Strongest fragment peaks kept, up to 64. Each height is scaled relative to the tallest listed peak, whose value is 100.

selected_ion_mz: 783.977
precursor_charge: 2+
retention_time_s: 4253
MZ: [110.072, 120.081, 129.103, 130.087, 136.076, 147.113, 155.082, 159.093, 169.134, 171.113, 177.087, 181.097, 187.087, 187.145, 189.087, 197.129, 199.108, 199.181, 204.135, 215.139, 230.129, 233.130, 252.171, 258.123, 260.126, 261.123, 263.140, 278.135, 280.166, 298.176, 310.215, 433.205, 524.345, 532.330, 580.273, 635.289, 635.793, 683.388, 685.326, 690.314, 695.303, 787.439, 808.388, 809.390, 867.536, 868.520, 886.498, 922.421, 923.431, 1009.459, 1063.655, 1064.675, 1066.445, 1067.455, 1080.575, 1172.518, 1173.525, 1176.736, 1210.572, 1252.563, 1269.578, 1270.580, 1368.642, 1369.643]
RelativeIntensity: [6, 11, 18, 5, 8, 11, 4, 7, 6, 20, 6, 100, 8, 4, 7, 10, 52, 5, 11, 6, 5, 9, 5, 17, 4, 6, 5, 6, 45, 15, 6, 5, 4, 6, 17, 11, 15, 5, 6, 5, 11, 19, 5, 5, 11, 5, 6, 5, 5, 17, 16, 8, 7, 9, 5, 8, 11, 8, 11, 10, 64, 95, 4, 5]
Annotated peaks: 177.087 y2 | 260.126 y3-H2O | 278.135 y3 | 532.330 b10++ | 867.536 b8 | 1063.655 b10 | 1176.736 b11
Candidate sequences: {"NSKPLIITPVIITSA": 0.65, "another sequence or form": 0.35}
Observed mass: 1565.939 Da

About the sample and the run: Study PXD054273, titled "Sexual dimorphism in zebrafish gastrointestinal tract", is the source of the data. This sample is of Danio rerio origin. The protease here was trypsin. Peptides were fragmented with HCD and the spectra were recorded on Q Exactive HF.